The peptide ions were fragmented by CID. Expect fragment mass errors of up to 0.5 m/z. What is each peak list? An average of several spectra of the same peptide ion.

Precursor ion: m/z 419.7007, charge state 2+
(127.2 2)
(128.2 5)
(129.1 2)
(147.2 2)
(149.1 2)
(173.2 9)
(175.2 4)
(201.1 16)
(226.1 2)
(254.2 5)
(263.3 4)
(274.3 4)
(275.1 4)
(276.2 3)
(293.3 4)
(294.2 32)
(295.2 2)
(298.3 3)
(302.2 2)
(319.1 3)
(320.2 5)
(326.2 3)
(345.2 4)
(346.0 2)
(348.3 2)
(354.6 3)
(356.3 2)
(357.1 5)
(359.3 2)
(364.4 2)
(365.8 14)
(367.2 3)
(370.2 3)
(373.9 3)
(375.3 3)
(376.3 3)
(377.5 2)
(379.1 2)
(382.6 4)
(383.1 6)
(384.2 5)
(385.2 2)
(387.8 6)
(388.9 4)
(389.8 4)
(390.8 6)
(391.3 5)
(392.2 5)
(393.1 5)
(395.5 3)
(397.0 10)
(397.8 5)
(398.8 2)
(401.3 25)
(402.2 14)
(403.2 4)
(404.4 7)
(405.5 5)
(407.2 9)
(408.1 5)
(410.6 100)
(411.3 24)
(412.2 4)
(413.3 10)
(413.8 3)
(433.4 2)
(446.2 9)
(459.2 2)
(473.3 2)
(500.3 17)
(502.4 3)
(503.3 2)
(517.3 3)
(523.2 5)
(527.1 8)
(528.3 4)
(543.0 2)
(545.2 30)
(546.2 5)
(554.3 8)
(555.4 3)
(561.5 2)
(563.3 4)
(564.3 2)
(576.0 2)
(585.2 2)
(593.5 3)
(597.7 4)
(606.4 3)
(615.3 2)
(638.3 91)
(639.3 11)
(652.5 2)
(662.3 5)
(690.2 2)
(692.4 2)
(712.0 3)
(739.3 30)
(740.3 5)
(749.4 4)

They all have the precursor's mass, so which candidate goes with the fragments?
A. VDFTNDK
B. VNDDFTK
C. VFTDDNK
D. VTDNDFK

D fits best. Matching b and y ions: 5 for A, 5 for B, 6 for C and 9 for D.

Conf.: highly likely
Labelled peaks:
- y2, 294.2
- y4, 523.2
- y5, 638.3
- y6, 739.3
- b2, 201.1
- b5, 545.2
- y3-NH3, 392.2
- b5-H2O, 527.1
- a2, 173.2
- precursor-H2O^2, 410.6
- b5 iso1, 546.2
- y5 iso1, 639.3
- y6 iso1, 740.3